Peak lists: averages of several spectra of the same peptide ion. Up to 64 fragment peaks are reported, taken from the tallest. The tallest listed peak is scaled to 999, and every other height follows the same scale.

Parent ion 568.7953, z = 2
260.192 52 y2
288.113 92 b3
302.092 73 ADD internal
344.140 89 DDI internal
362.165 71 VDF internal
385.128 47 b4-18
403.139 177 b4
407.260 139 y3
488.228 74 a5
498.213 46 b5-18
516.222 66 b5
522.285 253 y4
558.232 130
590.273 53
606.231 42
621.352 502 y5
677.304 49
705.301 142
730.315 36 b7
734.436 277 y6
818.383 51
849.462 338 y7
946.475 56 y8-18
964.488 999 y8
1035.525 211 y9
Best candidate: TADDIVDFIK 0.99
Formula: C51H81N11O18
Bonds covered: 8 of 9
Organism: Zea mays

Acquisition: Taxon: Zea mays. Fragmented using CID.